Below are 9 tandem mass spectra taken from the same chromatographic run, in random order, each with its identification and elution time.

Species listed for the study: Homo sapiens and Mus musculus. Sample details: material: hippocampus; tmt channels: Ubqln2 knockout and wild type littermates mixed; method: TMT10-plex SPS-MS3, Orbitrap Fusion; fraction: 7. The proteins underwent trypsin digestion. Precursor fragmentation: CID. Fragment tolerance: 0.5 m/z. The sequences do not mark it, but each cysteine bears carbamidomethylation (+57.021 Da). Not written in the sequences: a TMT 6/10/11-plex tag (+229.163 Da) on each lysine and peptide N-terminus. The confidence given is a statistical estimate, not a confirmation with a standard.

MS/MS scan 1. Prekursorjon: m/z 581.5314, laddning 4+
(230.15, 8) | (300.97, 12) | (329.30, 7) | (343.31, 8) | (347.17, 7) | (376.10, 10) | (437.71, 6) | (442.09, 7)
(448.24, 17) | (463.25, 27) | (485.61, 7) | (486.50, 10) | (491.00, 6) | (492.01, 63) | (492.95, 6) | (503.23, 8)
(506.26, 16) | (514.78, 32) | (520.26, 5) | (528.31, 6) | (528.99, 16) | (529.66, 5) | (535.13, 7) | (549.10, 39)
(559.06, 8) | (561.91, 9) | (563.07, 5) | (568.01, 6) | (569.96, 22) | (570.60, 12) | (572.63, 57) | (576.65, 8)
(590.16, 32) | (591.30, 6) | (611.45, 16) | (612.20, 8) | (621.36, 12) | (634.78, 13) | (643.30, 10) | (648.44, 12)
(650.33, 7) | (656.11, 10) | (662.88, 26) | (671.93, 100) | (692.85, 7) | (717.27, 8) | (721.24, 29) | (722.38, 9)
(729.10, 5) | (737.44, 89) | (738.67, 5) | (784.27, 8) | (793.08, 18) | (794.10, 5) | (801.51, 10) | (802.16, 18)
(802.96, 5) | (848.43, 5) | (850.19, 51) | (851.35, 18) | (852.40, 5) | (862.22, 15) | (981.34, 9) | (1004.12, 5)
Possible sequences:
1) LCSMEMGQEHQYHSK - 99%
Fragment assignments:
y1	376.10
y2	463.25
y6^2	514.78
y8^2	643.30
y9^2	671.93
y9^3	448.24
y10^2	737.44
y10^3	492.01
y11^2	802.16
b1	343.31
b2	503.23
b3	590.16
b4	721.24
b5	850.19
b6	981.34
b9^2	648.44
b10^2	717.27
b12^2	862.22
y9-H2O^2	662.88
b3 isotope	591.30
b4 isotope	722.38
b5 isotope	851.35
Eluted at 60.6 min

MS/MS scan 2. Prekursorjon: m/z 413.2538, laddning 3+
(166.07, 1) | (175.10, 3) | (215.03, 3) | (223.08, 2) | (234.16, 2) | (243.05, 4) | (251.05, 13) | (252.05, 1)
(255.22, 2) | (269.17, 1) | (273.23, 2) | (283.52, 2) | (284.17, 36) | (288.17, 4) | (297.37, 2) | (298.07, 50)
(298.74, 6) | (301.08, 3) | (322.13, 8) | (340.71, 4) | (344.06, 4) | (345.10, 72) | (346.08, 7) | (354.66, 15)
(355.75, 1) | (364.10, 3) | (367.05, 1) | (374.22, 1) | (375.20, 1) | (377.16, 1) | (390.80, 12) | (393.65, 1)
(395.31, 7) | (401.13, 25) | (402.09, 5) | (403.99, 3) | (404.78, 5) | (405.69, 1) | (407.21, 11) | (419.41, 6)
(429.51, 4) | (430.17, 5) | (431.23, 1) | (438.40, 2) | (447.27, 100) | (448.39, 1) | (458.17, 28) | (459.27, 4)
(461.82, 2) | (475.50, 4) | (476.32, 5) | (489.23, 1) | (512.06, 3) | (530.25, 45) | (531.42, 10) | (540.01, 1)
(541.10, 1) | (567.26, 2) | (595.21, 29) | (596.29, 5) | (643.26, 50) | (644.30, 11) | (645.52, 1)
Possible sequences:
1) DLHLEILR - 99%
Fragment assignments:
y1	175.10
y2	288.17
y3	401.13
y4	530.25
y5	643.26
y5^2	322.13
y6^2	390.80
y7^2	447.27
b1	345.10
b2	458.17
b3	595.21
b3^2	298.07
b4^2	354.66
a2	430.17
p-H2O^3	407.21
y3 isotope	402.09
b2 isotope	459.27
y4 isotope	531.42
b3 isotope	596.29
y5 isotope	644.30
Eluted at 106.7 min

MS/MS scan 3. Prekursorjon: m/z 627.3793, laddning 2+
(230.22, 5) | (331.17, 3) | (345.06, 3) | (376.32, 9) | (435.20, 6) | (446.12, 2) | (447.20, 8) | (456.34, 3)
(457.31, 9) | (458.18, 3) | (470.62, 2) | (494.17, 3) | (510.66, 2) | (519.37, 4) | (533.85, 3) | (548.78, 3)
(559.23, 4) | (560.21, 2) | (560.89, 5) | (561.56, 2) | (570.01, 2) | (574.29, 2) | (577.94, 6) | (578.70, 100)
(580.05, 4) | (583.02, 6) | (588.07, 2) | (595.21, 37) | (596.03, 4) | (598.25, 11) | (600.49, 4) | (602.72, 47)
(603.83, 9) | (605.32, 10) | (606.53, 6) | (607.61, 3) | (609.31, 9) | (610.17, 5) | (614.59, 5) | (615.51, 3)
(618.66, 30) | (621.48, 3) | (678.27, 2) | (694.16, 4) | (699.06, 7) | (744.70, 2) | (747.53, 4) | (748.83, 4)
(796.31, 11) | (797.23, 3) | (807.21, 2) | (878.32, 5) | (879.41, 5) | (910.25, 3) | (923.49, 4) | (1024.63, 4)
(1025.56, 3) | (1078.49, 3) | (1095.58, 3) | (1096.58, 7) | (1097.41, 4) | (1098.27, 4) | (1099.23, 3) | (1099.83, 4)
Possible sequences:
1) TYEAIAK - 85%
Fragment assignments:
y1	376.32
y2	447.20
y6	923.49
b1	331.17
b2	494.17
b6	878.32
b3-H2O	605.32
a3	595.21
p-H2O^2	618.66
Eluted at 58.5 min

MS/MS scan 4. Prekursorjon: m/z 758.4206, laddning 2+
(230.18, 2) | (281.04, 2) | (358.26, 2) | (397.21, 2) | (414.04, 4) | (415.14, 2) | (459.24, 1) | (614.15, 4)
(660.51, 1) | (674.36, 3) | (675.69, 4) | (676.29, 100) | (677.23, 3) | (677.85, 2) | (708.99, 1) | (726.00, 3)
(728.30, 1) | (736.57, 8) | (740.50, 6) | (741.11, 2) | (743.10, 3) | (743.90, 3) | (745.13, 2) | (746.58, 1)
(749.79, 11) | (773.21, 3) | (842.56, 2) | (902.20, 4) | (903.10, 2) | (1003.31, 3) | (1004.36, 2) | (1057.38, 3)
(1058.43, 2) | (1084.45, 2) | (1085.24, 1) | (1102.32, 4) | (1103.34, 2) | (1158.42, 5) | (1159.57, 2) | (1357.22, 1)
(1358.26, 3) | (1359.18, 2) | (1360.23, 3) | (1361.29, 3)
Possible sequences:
1) QTSQVETVPAAR - 99%
Fragment assignments:
y4	414.04
y6	614.15
y7	743.10
y10	1057.38
y11	1158.42
b4	674.36
b5	773.21
b6	902.20
b7	1003.31
b8	1102.32
b6 isotope	903.10
b7 isotope	1004.36
y10 isotope	1058.43
b8 isotope	1103.34
y11 isotope	1159.57
Eluted at 29.7 min

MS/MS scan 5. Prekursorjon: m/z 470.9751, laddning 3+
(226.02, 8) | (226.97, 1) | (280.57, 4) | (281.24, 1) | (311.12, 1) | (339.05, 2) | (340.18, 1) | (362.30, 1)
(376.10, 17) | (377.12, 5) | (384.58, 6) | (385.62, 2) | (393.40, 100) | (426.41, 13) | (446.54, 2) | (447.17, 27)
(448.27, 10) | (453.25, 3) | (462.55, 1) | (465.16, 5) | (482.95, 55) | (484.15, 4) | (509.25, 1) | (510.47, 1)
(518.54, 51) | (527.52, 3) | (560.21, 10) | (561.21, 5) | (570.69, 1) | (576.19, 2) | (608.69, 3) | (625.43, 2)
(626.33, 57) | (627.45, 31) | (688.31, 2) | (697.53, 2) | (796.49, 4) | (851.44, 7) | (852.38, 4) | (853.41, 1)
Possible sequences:
1) LPSVPQIAK - 99%
Fragment assignments:
y1	376.10
y2	447.17
y3	560.21
y3^2	280.57
y5^2	393.40
b4	626.33
b6	851.44
b6^2	426.41
b7^2	482.95
b8^2	518.54
p-H2O^3	465.16
y1 isotope	377.12
y2 isotope	448.27
b6 isotope	852.38
Eluted at 124.2 min

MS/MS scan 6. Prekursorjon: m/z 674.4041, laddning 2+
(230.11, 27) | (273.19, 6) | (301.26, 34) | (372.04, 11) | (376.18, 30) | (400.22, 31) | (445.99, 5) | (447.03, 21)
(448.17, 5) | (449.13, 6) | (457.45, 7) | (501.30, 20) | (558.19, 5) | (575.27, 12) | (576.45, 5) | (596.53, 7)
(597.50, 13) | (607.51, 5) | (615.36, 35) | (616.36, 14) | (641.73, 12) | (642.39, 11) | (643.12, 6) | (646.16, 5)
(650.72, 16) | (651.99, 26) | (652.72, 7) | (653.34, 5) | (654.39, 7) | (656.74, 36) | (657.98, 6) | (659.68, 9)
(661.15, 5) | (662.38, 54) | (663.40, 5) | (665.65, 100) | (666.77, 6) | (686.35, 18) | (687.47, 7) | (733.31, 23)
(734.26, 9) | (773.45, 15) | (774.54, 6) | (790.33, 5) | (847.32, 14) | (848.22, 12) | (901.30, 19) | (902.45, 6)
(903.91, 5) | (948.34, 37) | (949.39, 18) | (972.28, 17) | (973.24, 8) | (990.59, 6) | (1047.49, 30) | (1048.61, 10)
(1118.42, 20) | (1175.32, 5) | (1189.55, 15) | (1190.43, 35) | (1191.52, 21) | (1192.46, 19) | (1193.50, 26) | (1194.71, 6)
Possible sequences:
1) AVTNASQAK - 99%
Fragment assignments:
y1	376.18
y2	447.03
y3	575.27
y4	662.38
y5	733.31
y6	847.32
y7	948.34
y8	1047.49
b1	301.26
b2	400.22
b3	501.30
b4	615.36
b5	686.35
b6	773.45
b7	901.30
b8	972.28
y3-NH3	558.19
a1	273.19
a2	372.04
p-H2O^2	665.65
y2 isotope	448.17
y3 isotope	576.45
b4 isotope	616.36
y4 isotope	663.40
b5 isotope	687.47
y5 isotope	734.26
b6 isotope	774.54
b7 isotope	902.45
y7 isotope	949.39
b8 isotope	973.24
y8 isotope	1048.61
Eluted at 24.2 min

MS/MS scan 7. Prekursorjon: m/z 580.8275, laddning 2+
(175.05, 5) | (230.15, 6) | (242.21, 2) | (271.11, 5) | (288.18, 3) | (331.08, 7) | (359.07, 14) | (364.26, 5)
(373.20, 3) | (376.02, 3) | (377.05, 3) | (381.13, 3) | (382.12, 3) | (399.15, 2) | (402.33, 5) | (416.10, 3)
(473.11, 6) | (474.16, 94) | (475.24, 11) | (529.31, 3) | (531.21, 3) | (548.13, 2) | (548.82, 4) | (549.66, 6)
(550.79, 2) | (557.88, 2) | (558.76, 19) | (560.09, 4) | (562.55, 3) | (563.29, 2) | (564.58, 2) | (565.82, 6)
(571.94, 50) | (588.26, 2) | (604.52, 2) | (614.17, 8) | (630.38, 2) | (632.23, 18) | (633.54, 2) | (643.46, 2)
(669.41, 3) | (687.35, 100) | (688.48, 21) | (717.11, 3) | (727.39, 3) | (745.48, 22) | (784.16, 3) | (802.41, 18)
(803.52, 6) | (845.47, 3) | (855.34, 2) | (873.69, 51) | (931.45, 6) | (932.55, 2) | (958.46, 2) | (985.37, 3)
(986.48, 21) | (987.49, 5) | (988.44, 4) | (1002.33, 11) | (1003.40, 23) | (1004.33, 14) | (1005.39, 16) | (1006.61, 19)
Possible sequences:
1) EDGTLQLR - 99%
Fragment assignments:
y1	175.05
y2	288.18
y3	416.10
y4	529.31
y5	630.38
y6	687.35
y7	802.41
b1	359.07
b2	474.16
b3	531.21
b4	632.23
b5	745.48
b7	986.48
y2-NH3	271.11
y3-NH3	399.15
y6-H2O	669.41
b4-H2O	614.17
b5-H2O	727.39
b6-H2O	855.34
a1	331.08
p-H2O^2	571.94
b2 isotope	475.24
y6 isotope	688.48
y7 isotope	803.52
b7 isotope	987.49
Eluted at 41.9 min

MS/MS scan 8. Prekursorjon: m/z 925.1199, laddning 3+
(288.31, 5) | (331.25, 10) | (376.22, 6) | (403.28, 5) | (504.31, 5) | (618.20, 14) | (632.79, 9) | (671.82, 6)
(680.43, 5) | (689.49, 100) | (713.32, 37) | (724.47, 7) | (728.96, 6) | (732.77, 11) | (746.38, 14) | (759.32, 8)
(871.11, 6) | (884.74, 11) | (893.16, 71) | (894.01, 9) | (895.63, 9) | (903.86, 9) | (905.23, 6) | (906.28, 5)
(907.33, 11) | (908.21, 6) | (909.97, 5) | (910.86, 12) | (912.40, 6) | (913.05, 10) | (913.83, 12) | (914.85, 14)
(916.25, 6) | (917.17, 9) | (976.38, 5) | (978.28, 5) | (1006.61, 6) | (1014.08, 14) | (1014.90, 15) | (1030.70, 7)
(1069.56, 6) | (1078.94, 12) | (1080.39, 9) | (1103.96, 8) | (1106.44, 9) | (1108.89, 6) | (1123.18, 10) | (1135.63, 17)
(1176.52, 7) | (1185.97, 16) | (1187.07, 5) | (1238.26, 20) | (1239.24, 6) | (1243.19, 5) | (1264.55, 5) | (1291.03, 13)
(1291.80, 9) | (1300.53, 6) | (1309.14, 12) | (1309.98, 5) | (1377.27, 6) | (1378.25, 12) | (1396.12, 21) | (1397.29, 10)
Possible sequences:
1) TPPSTPPATANLSADDDFQNTDLR - 99%
Fragment assignments:
y4	504.31
y5	618.20
y7	893.16
y9	1123.18
y10	1238.26
y19^2	1030.70
b1	331.25
b5	713.32
b7	907.33
b8	978.28
b11	1264.55
b11^2	632.79
b12^2	689.49
b13^2	732.77
b18^2	1014.90
b19^2	1078.94
b20^2	1135.63
b21^2	1185.97
y9-NH3	1106.44
b12-H2O^2	680.43
b14-H2O^2	759.32
b19-H2O^2	1069.56
b23-H2O^2	1291.03
y6 or y13-H2O^2	746.38
y7 isotope	894.01
b7 isotope	908.21
y10 isotope	1239.24
Eluted at 109.1 min

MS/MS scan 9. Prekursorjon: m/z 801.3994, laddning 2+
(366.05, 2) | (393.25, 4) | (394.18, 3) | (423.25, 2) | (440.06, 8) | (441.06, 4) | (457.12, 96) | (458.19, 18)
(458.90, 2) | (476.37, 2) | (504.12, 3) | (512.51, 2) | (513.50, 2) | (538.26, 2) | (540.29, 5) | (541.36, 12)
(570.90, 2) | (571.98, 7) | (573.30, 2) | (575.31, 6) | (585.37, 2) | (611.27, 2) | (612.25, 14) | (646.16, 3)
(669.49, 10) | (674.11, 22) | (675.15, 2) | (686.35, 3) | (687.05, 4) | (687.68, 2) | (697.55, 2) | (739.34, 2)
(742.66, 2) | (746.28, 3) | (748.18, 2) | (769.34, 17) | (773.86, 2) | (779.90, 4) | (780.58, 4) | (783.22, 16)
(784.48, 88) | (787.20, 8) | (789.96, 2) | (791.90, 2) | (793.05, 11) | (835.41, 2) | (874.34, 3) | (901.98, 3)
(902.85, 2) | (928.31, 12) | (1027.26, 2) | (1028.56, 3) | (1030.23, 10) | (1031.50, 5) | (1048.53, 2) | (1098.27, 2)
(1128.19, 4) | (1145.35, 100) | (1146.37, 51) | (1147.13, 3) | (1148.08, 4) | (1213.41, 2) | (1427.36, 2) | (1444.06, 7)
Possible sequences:
1) CNAVINEDPNAR - 99%
Fragment assignments:
y4	457.12
y5	571.98
y8	928.31
y10	1098.27
b2	504.12
b4	674.11
b5	787.20
b7	1030.23
b8	1145.35
b11	1427.36
y4-NH3	440.06
b5-H2O	769.34
b8-NH3	1128.19
a4	646.16
p-NH3^2	793.05
y4 isotope	458.19
b4 isotope	675.15
b8 isotope	1146.37
Eluted at 34.0 min